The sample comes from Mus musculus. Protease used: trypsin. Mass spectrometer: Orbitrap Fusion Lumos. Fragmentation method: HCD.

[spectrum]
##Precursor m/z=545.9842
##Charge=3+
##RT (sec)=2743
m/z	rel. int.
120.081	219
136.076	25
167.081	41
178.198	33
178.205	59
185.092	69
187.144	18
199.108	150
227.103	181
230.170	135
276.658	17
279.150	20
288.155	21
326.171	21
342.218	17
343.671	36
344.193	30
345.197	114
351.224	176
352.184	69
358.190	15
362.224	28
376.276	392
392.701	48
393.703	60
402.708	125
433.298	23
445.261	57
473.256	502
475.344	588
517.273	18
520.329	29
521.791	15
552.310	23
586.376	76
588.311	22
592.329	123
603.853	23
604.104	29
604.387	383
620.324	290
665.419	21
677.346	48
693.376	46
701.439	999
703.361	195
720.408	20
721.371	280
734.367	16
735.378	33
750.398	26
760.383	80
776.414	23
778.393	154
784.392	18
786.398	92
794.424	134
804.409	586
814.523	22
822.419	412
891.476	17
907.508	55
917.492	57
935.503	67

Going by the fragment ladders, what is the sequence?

In neutral form, the 3+ precursor at m/z 545.9842 has a mass of 1634.931 Da.

y series from the C-terminal end, starting value H2O + H+ (19.018):
y1 376.276: +357.258 = K(+229.16)
y2 475.344: +99.068 = V
y3 604.387: +129.043 = E
y4 701.439: +97.052 = P
y5 814.523: +113.084 = L/I
Gap between the last y ion and the whole peptide (MH+): 821.42 = a stretch of undetermined residues

b-ion series, N-terminus onward, starting at 1.007 (a proton):
b1 345.197: +344.190 = D with the terminal +229.16
b2 473.256: +128.059 = Q
b3 620.324: +147.068 = F
b4 721.371: +101.047 = T
b5 822.419: +101.048 = T
b6 935.503: +113.084 = L/I

Match = (+229.16)-DQFTTLPEVK(+229.16), mass (calc.) = 1634.929 Da. The steps do not tell L from I, so the letters chosen there are not shown by the ladders.

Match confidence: confident, 99%
Peak labels: y4 = 701.439, y2 = 475.344, b5-18 = 804.409, b2 = 473.256, b5 = 822.419, y1 = 376.276, y3 = 604.387, b3 = 620.324, b4 = 721.371, Imm-F = 120.081, b4-18 = 703.361, internal-PE = 227.103, y4^2 = 351.224, internal-PE-28 = 199.108, cleaved tag = 230.170, a5 = 794.424, a3 = 592.329, b1 = 345.197, y3-18 = 586.376, b6 = 935.503, b6-18 = 917.492, a2 = 445.261, a6 = 907.508, a4 = 693.376, y5 = 814.523, internal-PEV = 326.171, y4-18^2 = 342.218